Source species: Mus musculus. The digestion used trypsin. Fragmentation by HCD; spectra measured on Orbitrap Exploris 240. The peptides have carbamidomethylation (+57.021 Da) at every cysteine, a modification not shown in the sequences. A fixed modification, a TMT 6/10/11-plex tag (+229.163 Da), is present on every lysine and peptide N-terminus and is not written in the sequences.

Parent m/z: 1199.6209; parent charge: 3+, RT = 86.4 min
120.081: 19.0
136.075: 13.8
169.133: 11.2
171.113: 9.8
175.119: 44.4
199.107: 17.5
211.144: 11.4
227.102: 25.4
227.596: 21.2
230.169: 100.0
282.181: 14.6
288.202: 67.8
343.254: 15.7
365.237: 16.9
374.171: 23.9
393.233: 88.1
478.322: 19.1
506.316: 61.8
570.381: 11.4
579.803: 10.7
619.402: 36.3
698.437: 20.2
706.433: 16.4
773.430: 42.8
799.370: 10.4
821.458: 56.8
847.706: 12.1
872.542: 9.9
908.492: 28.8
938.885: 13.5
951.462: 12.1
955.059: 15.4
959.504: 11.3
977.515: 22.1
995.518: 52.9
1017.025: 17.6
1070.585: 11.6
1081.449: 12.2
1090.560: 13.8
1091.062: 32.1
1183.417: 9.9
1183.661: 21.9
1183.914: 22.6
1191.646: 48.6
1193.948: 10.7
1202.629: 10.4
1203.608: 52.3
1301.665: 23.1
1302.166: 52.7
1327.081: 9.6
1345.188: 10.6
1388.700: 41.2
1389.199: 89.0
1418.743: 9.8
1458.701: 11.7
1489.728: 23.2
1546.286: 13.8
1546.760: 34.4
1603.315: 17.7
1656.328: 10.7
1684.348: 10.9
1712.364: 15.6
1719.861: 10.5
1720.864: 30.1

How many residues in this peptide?
Number of residues: 29.

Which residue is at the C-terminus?
Residue: arginine (R).

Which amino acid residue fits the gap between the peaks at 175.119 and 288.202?
Difference 113.083, in line with leucine or isoleucine (L/I) (residue mass 113.084).

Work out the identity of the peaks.
175.119: y1 +R
288.202: y2 +L
773.430: y6
579.803: y9^2 +NRD
1017.025: y17^2
1090.560: y18^2 +F
1203.608: y20^2 +PE
1301.665: y22^2 +PV
1345.188: y23^2 +S
1388.700: y24^2 +S
1489.728: y26^2 +SD
393.233: b1 +Y
506.316: b2 +I
619.402: b3 +L
706.433: b4 +S
821.458: b5 +D
908.492: b6 +S
995.518: b7 +S
1191.646: b9 +PV
1458.701: y12-NH3
977.515: b7-H2O
365.237: a1
478.322: a2
1193.948: prec-NH3^3
199.107: int. PE-CO
211.144: int. PL
227.102: int. PE
282.181: int. PLA
374.171: int. PEF
120.081: imm(F)
136.075: imm(Y)
230.169: intact tag
1091.062: y18^2 iso1
1302.166: y22^2 iso1
1389.199: y24^2 iso1

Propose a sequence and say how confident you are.
YILSDSSPVPEFPLAYLTSENRDVWAELR 99%

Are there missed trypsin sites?
Total missed: 1 (after R22).

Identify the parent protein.
Carnitine O-palmitoyltransferase 2, mitochondrial (Cpt2, P52825), residues 275 to 303.

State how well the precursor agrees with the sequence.
Calculated m/z 1199.6207 implies an error of +0.2 ppm.

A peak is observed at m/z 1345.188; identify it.
The ion at m/z 1345.188 is y23^2, corresponding to the last 23 residues (SPVPEFPLAYLTSENRDVWAELR), charge 2+.